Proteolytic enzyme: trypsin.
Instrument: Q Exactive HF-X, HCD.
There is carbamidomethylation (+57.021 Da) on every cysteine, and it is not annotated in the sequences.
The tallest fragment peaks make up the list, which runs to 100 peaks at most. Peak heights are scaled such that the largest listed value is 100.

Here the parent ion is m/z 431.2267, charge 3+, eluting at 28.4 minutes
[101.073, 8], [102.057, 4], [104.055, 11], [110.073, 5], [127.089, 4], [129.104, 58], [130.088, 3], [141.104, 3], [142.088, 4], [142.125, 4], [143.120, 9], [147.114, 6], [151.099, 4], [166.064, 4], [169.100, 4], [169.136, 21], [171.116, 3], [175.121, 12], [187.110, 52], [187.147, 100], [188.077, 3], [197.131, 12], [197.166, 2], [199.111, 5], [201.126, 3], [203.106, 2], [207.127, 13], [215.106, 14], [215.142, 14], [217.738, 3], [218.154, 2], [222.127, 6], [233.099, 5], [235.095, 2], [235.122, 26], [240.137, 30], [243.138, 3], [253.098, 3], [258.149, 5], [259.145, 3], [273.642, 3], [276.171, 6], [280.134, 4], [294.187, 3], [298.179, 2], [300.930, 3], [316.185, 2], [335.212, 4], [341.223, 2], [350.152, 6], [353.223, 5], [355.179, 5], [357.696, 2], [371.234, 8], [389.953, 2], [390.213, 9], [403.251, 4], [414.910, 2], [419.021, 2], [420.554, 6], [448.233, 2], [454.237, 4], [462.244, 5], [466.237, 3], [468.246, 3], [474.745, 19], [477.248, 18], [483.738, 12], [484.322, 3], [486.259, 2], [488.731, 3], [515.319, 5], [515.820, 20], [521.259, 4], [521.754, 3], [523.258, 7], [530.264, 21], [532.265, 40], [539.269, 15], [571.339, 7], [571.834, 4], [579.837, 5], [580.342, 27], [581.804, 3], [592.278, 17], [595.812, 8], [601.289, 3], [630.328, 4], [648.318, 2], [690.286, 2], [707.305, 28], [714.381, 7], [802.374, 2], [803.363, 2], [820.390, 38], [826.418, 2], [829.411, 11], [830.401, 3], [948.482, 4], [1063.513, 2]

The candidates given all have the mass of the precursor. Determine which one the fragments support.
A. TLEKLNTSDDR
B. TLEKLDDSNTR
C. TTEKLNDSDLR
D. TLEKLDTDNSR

It's B: TLEKLDDSNTR. Matched b and y ions by option: 8 for A, 12 for B, 3 for C and 9 for D.

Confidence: firm, 99%
Annotated peaks: 102.057 [Imm-E]; 175.121 [y1]; 187.147 [a2]; 197.131 [b2-H2O]; 215.142 [b2]; 259.145 [y2-NH3]; 276.171 [y2]; 353.223 [LEK-H2O internal]; 371.234 [LEK internal]; 390.213 [y3]; 466.237 [y8-NH3^2]; 474.745 [y8^2]; 477.248 [y4]; 484.322 [LEKL internal]; 486.259 [EKLD internal]; 530.264 [y9-H2O^2]; 539.269 [y9^2]; 592.278 [y5]; 595.812 [y10^2]; 707.305 [y6]; 802.374 [y7-H2O]; 803.363 [y7-NH3]; 820.390 [y7]; 948.482 [y8]